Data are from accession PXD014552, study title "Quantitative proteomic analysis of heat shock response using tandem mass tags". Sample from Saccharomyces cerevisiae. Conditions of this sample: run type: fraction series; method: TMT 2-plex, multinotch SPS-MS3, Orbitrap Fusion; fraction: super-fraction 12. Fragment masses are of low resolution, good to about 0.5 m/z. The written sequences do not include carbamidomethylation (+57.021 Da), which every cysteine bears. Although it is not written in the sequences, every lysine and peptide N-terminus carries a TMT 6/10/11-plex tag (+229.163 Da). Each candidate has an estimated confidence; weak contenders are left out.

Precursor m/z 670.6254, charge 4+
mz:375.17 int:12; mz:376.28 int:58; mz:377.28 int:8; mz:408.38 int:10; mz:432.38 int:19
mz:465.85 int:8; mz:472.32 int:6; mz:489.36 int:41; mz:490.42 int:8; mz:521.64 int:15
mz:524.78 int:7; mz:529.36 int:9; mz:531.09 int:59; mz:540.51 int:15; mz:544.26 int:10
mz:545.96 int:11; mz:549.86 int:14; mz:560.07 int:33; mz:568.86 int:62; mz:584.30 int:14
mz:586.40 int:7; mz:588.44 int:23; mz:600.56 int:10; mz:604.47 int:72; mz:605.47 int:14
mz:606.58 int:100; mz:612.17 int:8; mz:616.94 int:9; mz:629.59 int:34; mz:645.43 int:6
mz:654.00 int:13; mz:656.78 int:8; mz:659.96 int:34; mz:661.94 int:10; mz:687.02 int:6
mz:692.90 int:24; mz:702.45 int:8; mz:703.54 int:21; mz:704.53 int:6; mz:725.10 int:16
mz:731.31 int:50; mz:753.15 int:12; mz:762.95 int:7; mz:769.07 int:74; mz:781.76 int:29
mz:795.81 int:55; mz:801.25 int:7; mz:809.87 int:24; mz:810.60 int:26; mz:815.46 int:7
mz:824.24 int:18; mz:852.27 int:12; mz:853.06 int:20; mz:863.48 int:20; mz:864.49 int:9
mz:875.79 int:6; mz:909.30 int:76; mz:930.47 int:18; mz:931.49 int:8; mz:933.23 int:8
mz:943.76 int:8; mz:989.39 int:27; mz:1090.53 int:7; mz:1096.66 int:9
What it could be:
* NSLTGLDMGGGKGGLCVDLK, probability 0.99
Modified residues: only the fixed ones
Molecular formula: C106[13C]12H202N27[15N]3O35S2
Theoretical neutral mass: 2678.4704 Da
Intensity explained: 50%
Bond coverage: 16 of 19
Protein: NADP-specific glutamate dehydrogenase 1 (GDH1, P07262)
Residues: 99-118
Order not fixed by the main ion series: N1-L3, G14-L15
Fragment assignments: 376.28 y1+, 377.28 y1+ M+1, 432.38 y5++, 472.32 y2-NH3+, 489.36 y2+, 490.42 y2+ M+1, 521.64 y11+++, 540.51 y12+++, 544.26 b3+, 545.96 y8++, 584.30 y13+++, 586.40 y3-H2O+, 588.44 b10++, 604.47 y3+, 605.47 y3+ M+1, 616.94 b11++, 645.43 b4+, 702.45 b5+, 703.54 y4+, 704.53 y4+ M+1, 753.15 y10++, 781.76 y11++, 795.81 b12++, 809.87 y12++, 815.46 b6+, 824.24 b13++, 863.48 y5+, 864.49 y5+ M+1, 875.79 y13++, 909.30 b15++, 930.47 b7+, 931.49 b7+ M+1, 933.23 y14++, 989.39 b16++ or y15++